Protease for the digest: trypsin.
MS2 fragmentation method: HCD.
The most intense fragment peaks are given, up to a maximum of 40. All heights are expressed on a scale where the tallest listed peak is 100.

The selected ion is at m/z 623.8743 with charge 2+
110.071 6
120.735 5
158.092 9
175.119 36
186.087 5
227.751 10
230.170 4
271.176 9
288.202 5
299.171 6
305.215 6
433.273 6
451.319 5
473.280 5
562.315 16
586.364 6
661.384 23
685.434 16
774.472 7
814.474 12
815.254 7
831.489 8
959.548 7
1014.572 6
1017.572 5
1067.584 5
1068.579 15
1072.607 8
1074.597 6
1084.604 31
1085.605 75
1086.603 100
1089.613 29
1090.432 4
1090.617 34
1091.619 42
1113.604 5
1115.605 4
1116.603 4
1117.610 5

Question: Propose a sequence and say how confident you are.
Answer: (tmtpro)-QEVLGQLR
Est. probability: 0.99

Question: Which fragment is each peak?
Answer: y1+ = 175.119; y2+ = 288.202; y4+ = 473.280; y5+ = 586.364; y6+ = 685.434; y7+ = 814.474; b1+ = 433.273; b2+ = 562.315; b3+ = 661.384; b4+ = 774.472; b5+ = 831.489; b6+ = 959.548; y1-NH3+ = 158.092; y2-NH3+ = 271.176; internal LGQ = 299.171; intact tag = 305.215

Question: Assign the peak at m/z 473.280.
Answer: m/z: 473.280 | Ion: y4+ | Description: the last 4 residues (GQLR), charge 1+